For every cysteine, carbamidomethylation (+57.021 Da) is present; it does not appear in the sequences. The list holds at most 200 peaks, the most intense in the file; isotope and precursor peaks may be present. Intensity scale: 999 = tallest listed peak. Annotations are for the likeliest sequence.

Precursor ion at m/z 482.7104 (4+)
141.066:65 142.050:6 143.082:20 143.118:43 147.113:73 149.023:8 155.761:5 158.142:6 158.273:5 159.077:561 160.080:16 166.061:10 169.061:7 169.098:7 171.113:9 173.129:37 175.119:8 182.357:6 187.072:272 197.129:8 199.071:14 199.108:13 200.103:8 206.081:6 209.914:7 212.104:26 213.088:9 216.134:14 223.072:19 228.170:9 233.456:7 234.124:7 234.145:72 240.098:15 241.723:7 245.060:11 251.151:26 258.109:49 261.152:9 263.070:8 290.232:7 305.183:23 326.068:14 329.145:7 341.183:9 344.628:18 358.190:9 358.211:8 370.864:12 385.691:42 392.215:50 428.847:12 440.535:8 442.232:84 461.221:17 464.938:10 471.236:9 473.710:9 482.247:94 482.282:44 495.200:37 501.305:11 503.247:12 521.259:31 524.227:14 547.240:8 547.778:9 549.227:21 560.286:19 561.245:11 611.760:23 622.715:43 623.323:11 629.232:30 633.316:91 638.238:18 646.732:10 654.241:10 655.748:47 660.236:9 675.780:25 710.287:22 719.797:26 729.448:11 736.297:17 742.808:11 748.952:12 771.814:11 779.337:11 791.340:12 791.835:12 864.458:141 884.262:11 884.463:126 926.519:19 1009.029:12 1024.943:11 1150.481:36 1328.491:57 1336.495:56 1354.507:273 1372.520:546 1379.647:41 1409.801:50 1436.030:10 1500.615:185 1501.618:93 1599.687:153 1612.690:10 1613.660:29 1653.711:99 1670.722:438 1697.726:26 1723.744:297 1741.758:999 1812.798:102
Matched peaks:
147.113: y1 +K
234.145: y2 +S
305.183: y3 +A
392.215: y4 +S
521.259: y5 +E
344.628: y6^2 +E[Cation:Ca]
638.238: y11^2
1372.520: y12 +P
1500.615: y13 +K
1599.687: y14 +V
1670.722: y15 +A
1741.758: y16 +A
1812.798: y17 +A
187.072: b2 +DA
258.109: b3 +A
329.145: b4 +A
442.232: b9^2
216.134: y2-H2O
503.247: y5-H2O
629.232: y11-H2O^2
1354.507: y12-H2O
791.340: y14-H2O^2
1723.744: y16-H2O
169.061: b2-H2O
240.098: b3-H2O
159.077: a2
143.082: internal-AA
143.118: internal-AV-CO
171.113: internal-AV
199.108: internal-PT
228.170: internal-VK
160.080: a2+i
791.835: y14-H2O^2+i
1501.618: y13+i
Shortlist: {"DAAAVKPTENNEEESASK with a calcium ion in place of two protons (+37.947 Da) (unlocalised)": 0.90}
Source protein: Eukaryotic translation initiation factor 5B (Eif5b, Q05D44); Protein positions: 77-94; Species: Mus musculus

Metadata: The sample derives from Mus musculus. The study identifies RNA sequence elements in mouse 3′ UTRs that direct transcripts to neurites, using a massively parallel reporter assay in neuronal cell lines. Proteins binding the identified localization elements were found by pull-down with desthiobiotinylated RNA probes from lysates of differentiated CAD or N2a cells, followed by LC-MS/MS. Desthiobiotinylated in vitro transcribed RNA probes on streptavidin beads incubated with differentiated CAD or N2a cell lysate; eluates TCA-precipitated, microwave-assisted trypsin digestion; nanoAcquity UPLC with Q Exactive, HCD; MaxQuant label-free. Sample conditions: material: RNA pull-down eluate from differentiated neuronal cell lysate; extract: desthiobiotinylated RNA affinity purification. Protease for the digest: trypsin. Source instrument: Q Exactive HF. The peak lists were processed by MaxQuant, which moves fragments of known charge to their 1+ m/z.